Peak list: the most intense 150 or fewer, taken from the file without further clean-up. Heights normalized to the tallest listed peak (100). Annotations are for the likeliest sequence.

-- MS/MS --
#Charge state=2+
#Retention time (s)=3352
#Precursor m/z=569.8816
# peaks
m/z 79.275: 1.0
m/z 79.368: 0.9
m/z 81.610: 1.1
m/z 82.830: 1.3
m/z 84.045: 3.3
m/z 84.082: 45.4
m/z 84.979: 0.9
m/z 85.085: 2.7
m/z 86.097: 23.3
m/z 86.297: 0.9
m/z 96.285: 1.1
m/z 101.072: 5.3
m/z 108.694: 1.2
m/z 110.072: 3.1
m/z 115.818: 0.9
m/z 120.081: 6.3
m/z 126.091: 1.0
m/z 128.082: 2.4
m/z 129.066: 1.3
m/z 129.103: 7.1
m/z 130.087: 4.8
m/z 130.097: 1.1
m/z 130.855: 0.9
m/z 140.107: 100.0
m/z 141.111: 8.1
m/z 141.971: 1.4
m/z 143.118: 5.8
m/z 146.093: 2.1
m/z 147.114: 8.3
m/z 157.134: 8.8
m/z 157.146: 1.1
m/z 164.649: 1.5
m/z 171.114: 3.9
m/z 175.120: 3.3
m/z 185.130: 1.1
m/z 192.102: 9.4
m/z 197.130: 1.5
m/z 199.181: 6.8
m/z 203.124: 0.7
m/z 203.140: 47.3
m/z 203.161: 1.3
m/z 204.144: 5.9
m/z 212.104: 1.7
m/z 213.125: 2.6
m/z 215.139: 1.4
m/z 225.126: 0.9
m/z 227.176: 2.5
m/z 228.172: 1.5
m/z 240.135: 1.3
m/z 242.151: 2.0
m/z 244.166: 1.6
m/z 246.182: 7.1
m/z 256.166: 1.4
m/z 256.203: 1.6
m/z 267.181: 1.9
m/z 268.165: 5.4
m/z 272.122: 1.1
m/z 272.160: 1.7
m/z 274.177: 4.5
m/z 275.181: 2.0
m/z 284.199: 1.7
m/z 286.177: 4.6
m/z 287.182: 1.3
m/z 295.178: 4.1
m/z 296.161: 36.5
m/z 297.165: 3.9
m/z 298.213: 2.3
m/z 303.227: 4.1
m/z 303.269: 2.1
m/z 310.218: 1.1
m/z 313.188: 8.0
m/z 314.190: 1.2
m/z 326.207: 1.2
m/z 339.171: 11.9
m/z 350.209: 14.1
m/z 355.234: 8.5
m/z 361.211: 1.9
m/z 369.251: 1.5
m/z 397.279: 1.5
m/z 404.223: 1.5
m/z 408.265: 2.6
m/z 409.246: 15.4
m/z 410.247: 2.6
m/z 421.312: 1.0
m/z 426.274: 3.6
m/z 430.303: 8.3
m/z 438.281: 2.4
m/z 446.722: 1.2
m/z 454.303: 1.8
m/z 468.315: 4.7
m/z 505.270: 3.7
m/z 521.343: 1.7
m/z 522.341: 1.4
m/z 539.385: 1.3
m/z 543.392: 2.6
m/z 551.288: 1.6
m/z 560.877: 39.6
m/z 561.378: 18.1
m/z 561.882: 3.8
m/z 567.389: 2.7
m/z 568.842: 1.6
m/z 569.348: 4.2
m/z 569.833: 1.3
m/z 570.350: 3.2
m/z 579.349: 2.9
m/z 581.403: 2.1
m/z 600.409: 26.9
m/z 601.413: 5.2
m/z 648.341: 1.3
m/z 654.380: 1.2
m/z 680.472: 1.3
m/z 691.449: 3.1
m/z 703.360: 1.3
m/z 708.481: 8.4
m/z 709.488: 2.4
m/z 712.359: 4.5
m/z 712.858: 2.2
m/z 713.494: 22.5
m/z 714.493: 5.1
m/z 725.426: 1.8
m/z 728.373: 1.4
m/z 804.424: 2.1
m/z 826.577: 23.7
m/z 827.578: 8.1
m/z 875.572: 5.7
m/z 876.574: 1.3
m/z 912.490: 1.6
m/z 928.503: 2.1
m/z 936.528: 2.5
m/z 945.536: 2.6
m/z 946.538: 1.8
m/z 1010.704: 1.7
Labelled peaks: 84.082 Imm-K-NH3, 560.877 p-H2O^2+, 296.161 b2-NH3, 600.409 y5, 826.577 y7, 86.097 Imm-L/I, 713.494 y6, 561.378 p-H2O^2+ 13C, 409.246 b3-NH3, 355.234 b6^2+, 430.303 y3, 147.114 y1, 827.578 y7 13C, 313.188 b2, 246.182 y2, 129.103 y1-H2O, 875.572 b7-H2O, 101.072 a1, 601.413 y5 13C, 714.493 y6 13C, 130.087 y1-NH3, 468.315 int. K[Propionyl]LLG, 295.178 b2-H2O, 297.165 b2-NH3 13C, 561.882 p-H2O^2+ 13C2, 426.274 b3, 84.045 Imm-Q-NH3, 691.449 b6-H2O, 579.349 b5-NH3, 85.085 Imm-K-NH3 13C, 408.265 b3-H2O, 410.247 b3-NH3 13C, 543.392 y4, 454.303 int. GLK[Propionyl]V, 1010.704 y8, 284.199 int. LLG, 521.343 b4-H2O, 397.279 int. LK[Propionyl]V, 228.172 y2-H2O, 876.574 b7-H2O 13C, 314.190 b2 13C
Possible identities:
#1 QK[Propionyl]LLGLK[Propionyl]VK (0.90)
Elemental formula: C54H99N13O13
Calculated mass: 1137.7485 Da
Error: +0.1 ppm
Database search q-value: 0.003
From protein: Ubiquitin-like domain-containing CTD phosphatase 1 (UBLCP1, Q8WVY7)
Position in protein: 43-51

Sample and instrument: Source species: Homo sapiens. Sample conditions: strain: U2OS; material: cells (histone gel bands from total extract). Proteins were cut into peptides with trypsin. For these measurements the instrument was Q Exactive HF and fragmentation was done by HCD.